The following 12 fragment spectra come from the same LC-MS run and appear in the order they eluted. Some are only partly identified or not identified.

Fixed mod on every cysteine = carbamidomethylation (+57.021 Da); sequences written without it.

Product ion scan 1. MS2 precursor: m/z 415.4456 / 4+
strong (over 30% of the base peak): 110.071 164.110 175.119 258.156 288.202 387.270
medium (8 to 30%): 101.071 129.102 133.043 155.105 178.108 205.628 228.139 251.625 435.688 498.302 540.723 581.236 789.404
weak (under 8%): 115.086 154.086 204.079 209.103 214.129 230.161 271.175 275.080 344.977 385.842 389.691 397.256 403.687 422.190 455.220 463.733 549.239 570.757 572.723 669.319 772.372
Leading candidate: RTPM[+15.9949]CAHCNQVIR
Match probability: 99%
Share of listed intensity explained: 68% | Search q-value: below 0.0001
Assigned peaks: y2+ (288.20) | y1+ (175.12) | H immonium (110.07) | b2+ (258.16) | y3+ (387.27) | C(cam) immonium (133.04) | b3++ (178.11) | b7++ (435.69) | b4++ (251.63) | y4-NH3+ (498.30) | y6+ (789.40) | Q immonium (101.07) | int(AH) (209.10) | b9++ (572.72) | y2-NH3+ (271.18) | y7-NH3++ (455.22) | int(CN) (275.08) | a2+ (230.16) | y7++ (463.73) | y6-NH3+ (772.37) | y9-NH3++ (570.76)

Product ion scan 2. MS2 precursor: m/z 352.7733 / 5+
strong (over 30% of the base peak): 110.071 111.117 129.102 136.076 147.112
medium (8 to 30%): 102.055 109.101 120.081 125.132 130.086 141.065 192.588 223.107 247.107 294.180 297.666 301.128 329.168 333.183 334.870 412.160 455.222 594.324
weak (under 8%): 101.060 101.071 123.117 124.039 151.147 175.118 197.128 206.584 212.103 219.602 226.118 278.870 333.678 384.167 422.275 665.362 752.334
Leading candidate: EYHPDKNPNAGDKFK
Match probability: 90%
Share of listed intensity explained: 68% | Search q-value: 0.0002
Assigned peaks: y1-H2O+ (129.10) | H immonium (110.07) | y1+ (147.11) | Y immonium (136.08) | y1-NH3+ (130.09) | F immonium (120.08) | b3-H2O+ (412.16) | y5+ (594.32) | int(YH) (301.13) | a1+ (102.06) | y5++ (297.67) | y2+ (294.18) | int(PDKN) (455.22) | y6++ (333.18) | y6+ (665.36) | b6-H2O+ (752.33) | b3-H2O++ (206.58) | y3+ (422.28) | int(NP) (212.10)

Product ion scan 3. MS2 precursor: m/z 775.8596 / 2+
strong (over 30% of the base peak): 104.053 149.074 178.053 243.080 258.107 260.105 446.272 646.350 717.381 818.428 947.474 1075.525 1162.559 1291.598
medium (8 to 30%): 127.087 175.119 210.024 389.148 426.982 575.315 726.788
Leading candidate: MQESQETAAEGTLR
Match probability: 99%
Share of listed intensity explained: 85% | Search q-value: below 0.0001
Assigned peaks: M immonium (104.05) | b2+ (260.11) | y8+ (818.43) | y12+ (1291.60) | y9+ (947.47) | y11+ (1162.56) | y7+ (717.38) | y10+ (1075.53) | b2-NH3+ (243.08) | y6+ (646.35) | y4+ (446.27) | int(QE) (258.11) | y5+ (575.32) | b3+ (389.15) | y1+ (175.12)

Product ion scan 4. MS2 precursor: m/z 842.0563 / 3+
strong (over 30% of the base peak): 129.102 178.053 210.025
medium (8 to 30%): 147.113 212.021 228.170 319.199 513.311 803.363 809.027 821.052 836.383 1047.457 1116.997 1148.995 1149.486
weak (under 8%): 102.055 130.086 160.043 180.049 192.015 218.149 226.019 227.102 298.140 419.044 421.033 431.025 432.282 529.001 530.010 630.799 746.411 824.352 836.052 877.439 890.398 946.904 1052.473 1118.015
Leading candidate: VKEM[+15.9949]NERLEDEEEMNAELTAK
Match probability: 90%
Share of listed intensity explained: 44% | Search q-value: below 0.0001
Assigned peaks: y1-H2O+ (129.10) | y1+ (147.11) | y20+++ (809.03) | b2+ (228.17) | y19-CH4SO++ (1117.00) | y19++ (1149.00) | precursor-NH3+++ (836.38) | y3+ (319.20) | y1-NH3+ (130.09) | y2+ (218.15) | y7+ (746.41) | b13++ (824.35) | b15++ (946.90) | y8+ (877.44) | y4+ (432.28) | b10++ (630.80) | precursor-H2O+++ (836.05) | E immonium (102.06)

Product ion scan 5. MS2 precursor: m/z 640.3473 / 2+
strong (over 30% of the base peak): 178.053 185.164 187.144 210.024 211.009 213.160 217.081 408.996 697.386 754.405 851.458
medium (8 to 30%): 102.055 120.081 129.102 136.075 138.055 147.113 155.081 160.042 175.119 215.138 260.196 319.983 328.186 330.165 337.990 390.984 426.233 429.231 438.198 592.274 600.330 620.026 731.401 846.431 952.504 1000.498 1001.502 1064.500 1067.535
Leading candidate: VLDTPGPPQDLK
Match probability: 99%
Share of listed intensity explained: 59% | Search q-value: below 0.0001
Assigned peaks: a2+ (185.16) | y8+ (851.46) | b2+ (213.16) | y6+ (697.39) | int(DT) (217.08) | y7+ (754.41) | b3+ (328.19) | y10+ (1067.54) | y8++ (426.23) | y1-H2O+ (129.10) | int(PGPPQD) (592.27) | y1+ (147.11) | b4+ (429.23) | y2+ (260.20) | int(PG) (155.08) | y5+ (600.33) | int(PPQD) (438.20) | int(LDT) (330.17) | y9+ (952.50)

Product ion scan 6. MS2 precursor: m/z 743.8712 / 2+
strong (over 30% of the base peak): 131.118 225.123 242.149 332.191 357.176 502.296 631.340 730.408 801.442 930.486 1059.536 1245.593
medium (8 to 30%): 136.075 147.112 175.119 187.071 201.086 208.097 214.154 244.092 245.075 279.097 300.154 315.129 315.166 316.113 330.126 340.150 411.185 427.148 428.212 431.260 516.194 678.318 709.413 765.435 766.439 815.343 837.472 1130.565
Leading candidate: LQDAEEAVEAVNAK
Match probability: 99%
Share of listed intensity explained: 75% | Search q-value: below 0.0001
Assigned peaks: b2+ (242.15) | y12+ (1245.59) | b3+ (357.18) | y6+ (631.34) | y3+ (332.19) | y9+ (930.49) | y8+ (801.44) | b2-NH3+ (225.12) | y5+ (502.30) | y7+ (730.41) | y10+ (1059.54) | int(QD) (244.09) | y11+ (1130.57) | y4+ (431.26) | int(DAE) (316.11) | int(AE) (201.09) | y13-H2O++ (678.32) | y3-NH3+ (315.17) | int(QDA) (315.13) | y1+ (147.11) | int(AEE) (330.13) | b3-NH3+ (340.15) | int(EAV) (300.15) | b4+ (428.21) | b4-NH3+ (411.19) | int(DA) (187.07) | a2+ (214.15)

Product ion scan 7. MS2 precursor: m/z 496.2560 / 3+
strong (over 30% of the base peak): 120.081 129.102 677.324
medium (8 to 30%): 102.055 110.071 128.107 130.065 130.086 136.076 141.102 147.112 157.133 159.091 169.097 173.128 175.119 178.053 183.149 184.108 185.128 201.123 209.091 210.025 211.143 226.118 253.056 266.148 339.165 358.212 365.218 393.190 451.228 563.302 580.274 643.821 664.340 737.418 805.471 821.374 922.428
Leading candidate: VTPPAVTGSPEFER
Match probability: 99%
Share of listed intensity explained: 42% | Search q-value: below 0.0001
Assigned peaks: F immonium (120.08) | y5+ (677.32) | y1+ (175.12) | y5++ (339.17) | a2+ (173.13) | b2+ (201.12) | y3+ (451.23) | y3++ (226.12) | y4+ (580.27) | E immonium (102.06) | int(PPA) (266.15) | y8+ (922.43) | int(PPAV) (365.22) | y12++ (643.82) | y7+ (821.37)

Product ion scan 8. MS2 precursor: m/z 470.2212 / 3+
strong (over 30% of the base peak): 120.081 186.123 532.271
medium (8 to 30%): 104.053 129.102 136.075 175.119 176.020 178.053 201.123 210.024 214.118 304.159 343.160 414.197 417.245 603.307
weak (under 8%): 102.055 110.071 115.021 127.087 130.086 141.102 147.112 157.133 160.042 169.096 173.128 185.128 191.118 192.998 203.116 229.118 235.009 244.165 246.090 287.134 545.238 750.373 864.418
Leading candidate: NVEAMNFADIER
Match probability: 99%
Share of listed intensity explained: 74% | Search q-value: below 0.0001
Assigned peaks: F immonium (120.08) | y4+ (532.27) | a2+ (186.12) | y5+ (603.31) | y1+ (175.12) | y3+ (417.25) | b2+ (214.12) | M immonium (104.05) | b4+ (414.20) | int(VE-CO) (201.12) | b3+ (343.16) | y2+ (304.16) | y6+ (750.37) | E immonium (102.06) | int(MN) (246.09) | b5+ (545.24) | y7+ (864.42) | int(VE) (229.12) | y2-NH3+ (287.13)

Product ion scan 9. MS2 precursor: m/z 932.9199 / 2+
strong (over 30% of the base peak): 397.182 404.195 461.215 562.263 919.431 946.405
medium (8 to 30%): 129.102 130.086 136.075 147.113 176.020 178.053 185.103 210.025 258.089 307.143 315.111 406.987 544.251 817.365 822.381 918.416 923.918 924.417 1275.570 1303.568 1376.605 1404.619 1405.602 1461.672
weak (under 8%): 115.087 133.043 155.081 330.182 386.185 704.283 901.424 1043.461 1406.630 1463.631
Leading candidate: EKEISDDEAEEEKGEK
Match probability: 55%
Assigned peaks: b8+ (946.41) | y8+ (919.43) | precursor-NH3++ (924.42) | b7+ (817.37) | y1+ (147.11) | y1-H2O+ (129.10) | precursor-H2O++ (923.92) | y1-NH3+ (130.09) | y8-H2O+ (901.42)

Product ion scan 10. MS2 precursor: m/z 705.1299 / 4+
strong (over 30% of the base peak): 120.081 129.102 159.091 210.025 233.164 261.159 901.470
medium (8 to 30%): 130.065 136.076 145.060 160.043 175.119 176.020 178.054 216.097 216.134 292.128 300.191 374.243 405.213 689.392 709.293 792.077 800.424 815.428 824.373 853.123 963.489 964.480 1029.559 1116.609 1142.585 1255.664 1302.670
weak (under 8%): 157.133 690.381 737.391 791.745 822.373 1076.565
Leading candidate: LFIAYQGRPTPTAVWSKPDSNLSLR
Match probability: 45%
Competing matches: LFIAYQGRPTPTAVWSKPDSNLSIR (prob. 45%)
Leucine and isoleucine cannot be told apart here.
Assigned peaks (top candidate): y8+ (901.47) | a2+ (233.16) | F immonium (120.08) | W immonium (159.09) | b2+ (261.16) | Y immonium (136.08) | y23+++ (853.12) | y22+++ (815.43) | int(SK) (216.13) | y10+ (1116.61) | y6+ (689.39) | y21+++ iso1 (792.08) | y1+ (175.12) | b3+ (374.24) | int(YQ) (292.13) | y11+ (1302.67) | y9+ (1029.56) | y20+++ (737.39) | y21+++ (791.75)

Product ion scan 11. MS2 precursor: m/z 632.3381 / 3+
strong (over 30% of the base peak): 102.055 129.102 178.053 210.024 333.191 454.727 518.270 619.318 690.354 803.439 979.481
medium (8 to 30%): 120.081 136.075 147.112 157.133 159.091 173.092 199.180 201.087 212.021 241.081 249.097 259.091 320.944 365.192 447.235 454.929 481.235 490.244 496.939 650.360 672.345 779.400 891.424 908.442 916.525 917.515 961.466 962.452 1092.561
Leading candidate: QHVVSVEEALLATGQWK
Match probability: 99%
Share of listed intensity explained: 79% | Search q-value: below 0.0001
Assigned peaks: y6+ (690.35) | y7+ (803.44) | y5+ (619.32) | E immonium (102.06) | b9+ (979.48) | y2+ (333.19) | y4+ (518.27) | y1-H2O+ (129.10) | b8++ (454.73) | y1+ (147.11) | b8+ (908.44) | b9++ (490.24) | b7+ (779.40) | int(AT) (173.09) | int(EE) (259.09) | b9-NH3+ (962.45) | y8+ (916.53) | b10+ (1092.56) | b2-NH3+ (249.10) | b8-NH3+ (891.42) | b6+ (650.36) | b3+ (365.19) | W immonium (159.09) | b4-NH3+ (447.24) | b9-H2O+ (961.47) | b9-H2O++ (481.24) | int(EE-H2O) (241.08) | int(EA) (201.09) | y6-H2O+ (672.35)

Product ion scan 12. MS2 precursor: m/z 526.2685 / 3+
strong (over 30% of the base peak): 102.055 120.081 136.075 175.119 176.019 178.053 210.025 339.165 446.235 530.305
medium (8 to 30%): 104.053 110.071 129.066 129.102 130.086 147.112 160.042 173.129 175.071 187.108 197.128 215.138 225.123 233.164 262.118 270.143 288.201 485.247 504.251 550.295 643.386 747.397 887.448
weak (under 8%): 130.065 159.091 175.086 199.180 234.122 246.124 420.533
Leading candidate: ELNFSVDEINQIR
Match probability: 99%
Share of listed intensity explained: 46% | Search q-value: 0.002
Assigned peaks: F immonium (120.08) | y4+ (530.31) | y1+ (175.12) | a1+ (102.06) | b3-H2O+ (339.17) | y5+ (643.39) | a2+ (215.14) | y2+ (288.20) | y7+ (887.45) | b4+ (504.25) | int(SV) (187.11) | y8-NH3++ (485.25) | int(NF) (262.12) | b2-H2O+ (225.12) | int(NF-CO) (234.12)

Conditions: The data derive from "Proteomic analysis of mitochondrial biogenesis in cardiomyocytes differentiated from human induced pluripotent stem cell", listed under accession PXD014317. The study covers Homo sapiens and Mus musculus. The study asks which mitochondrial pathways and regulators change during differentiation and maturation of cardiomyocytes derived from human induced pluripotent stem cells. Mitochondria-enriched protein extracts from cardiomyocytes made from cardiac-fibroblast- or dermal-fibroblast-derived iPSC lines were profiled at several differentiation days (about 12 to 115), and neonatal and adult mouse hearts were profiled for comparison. Recorded for this sample: material: iPSC-derived cardiomyocytes; time: day 105 of differentiation; extract: mitochondria-enriched protein extract. Digest: trypsin. Tandem mass spectra were obtained on Q Exactive.